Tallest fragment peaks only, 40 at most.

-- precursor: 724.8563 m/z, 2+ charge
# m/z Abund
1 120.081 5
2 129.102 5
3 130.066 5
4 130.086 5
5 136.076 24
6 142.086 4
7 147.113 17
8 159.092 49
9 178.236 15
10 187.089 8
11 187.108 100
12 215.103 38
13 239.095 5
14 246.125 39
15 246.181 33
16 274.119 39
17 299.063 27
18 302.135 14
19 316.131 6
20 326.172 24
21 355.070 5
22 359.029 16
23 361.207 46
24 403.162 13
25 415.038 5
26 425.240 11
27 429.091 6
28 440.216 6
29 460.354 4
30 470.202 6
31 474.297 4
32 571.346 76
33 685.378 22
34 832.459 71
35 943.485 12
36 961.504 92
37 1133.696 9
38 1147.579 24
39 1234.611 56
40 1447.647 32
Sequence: DVSWEFNPLN[Deamidated]VK
How sure: 99%
Modified residues: deamidation on N10 | Bond coverage: 9 of 11 | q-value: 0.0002 | Order not fixed by the main ion series: D1-V2, F6-N7
Matched peaks: y1 147.113; y2 246.181; y3 361.207; y4 474.297; y5 571.346; y7 832.459; y8 961.504; y9 1147.579; y10 1234.611; b2 215.103; b3 302.135; y1-H2O 129.102; y1-NH3 130.086; y8-H2O 943.485; b4-H2O 470.202; a2 187.108; SW-CO internal 246.125; SW internal 274.119; WE internal 316.131; PLN[Deamidated] internal 326.172; SWE internal 403.162; PLN[Deamidated]V internal 425.240; NPLN[Deamidated] internal 440.216; imm(F) 120.081; imm(W) 159.092

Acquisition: Species in the dataset: Spodoptera frugiperda and Trichoplusia ni. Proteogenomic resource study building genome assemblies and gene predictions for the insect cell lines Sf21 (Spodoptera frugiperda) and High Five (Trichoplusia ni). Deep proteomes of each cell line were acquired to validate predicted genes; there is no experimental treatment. Protease for the digest: trypsin. Charge deconvolution was applied to those fragments whose charge was readable.